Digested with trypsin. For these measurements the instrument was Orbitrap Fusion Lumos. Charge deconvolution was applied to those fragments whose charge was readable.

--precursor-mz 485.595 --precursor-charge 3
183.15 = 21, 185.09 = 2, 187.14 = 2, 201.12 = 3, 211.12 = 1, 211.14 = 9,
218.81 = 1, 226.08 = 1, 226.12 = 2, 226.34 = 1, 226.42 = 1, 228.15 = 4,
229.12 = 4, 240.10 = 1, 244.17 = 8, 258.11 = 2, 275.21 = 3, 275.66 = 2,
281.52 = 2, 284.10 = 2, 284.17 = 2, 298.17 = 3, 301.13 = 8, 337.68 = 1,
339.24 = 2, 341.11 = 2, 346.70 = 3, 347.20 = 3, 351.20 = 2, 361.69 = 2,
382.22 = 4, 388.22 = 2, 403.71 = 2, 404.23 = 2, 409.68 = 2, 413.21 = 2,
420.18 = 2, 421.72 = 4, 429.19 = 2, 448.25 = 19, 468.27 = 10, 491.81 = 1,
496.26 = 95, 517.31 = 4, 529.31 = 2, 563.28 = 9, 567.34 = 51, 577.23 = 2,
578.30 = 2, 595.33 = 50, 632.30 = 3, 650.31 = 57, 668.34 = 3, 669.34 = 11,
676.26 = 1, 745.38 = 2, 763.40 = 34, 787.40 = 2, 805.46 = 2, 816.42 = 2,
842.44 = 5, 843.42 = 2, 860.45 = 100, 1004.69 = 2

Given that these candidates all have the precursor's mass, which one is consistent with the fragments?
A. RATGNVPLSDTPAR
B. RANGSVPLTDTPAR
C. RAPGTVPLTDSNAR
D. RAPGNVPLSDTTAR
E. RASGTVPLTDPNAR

D, namely RAPGNVPLSDTTAR. Matched b and y ion counts: 1 for A, 1 for B, 2 for C, 13 for D and 1 for E.

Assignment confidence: 99%
Assigned peaks: internal-PL-28 = 183.15 | internal-LS = 201.12 | b2-17 = 211.12 | internal-PL = 211.14 | internal-APG = 226.12 | b2 = 228.15 | b6(2+) = 298.17 | b7(2+) = 346.70 | y3 = 347.20 | b4 = 382.22 | internal-PLSD = 413.21 | y8-18(2+) = 421.72 | y4 = 448.25 | a5 = 468.27 | b5 = 496.26 | y5 = 563.28 | a6 = 567.34 | b6-17 = 578.30 | b6 = 595.33 | y6-18 = 632.30 | y6 = 650.31 | y7-18 = 745.38 | y7 = 763.40 | b8 = 805.46 | y8-18 = 842.44 | y8-17 = 843.42 | y8 = 860.45